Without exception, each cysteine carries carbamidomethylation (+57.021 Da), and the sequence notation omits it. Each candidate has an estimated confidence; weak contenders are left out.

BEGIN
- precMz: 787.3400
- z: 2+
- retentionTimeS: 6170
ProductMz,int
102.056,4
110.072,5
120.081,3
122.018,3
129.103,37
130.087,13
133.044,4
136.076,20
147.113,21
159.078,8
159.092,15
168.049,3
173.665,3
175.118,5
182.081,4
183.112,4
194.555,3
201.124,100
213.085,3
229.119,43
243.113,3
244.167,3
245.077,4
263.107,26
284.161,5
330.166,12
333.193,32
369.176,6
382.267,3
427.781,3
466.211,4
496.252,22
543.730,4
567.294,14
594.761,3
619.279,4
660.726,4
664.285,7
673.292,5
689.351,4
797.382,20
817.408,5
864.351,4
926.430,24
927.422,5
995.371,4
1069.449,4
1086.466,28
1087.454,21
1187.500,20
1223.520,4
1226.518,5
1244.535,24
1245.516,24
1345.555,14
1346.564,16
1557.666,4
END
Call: DLTGTCETEAYWK [strong, 90%]
Modifications: only the fixed ones; Matched intensity: 75%; Bond coverage: 10 of 12; From protein: Apolipoprotein L6 (APOL6, Q9BWW8); Protein positions: 306-318; Species: Homo sapiens; Observed mass: 1572.665 Da; Order not fixed by the main ion series: D1-L2, T8-E9
Annotation: y1+ (147.113); y2+ (333.193); y3+ (496.252); y4+ (567.294); y6+ (797.382); y7+ (926.430); y8+ (1086.466); y8++ (543.730); y9+ (1187.500); y10+ (1244.535); y11+ (1345.555); y11++ (673.292); b2+ (229.119); b3+ (330.166); y1-H2O+ (129.103); y1-NH3+ (130.087); y8-NH3+ (1069.449); y10-H2O+ (1226.518); y11-H2O++ (664.285); b4-H2O+ (369.176); a2+ (201.124); TG internal (159.078); imm(E) (102.056); imm(C(cam)) (133.044); imm(Y) (136.076); imm(W) (159.092); y11+ 13C (1346.564)

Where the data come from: Biological source: Homo sapiens. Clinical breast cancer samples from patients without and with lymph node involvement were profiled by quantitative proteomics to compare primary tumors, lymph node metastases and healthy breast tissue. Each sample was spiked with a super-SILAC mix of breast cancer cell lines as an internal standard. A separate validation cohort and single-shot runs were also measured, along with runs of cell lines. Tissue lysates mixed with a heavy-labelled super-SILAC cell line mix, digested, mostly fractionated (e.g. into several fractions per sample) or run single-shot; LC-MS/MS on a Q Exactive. Enzyme used for proteolysis: trypsin. Method used for fragmentation: HCD.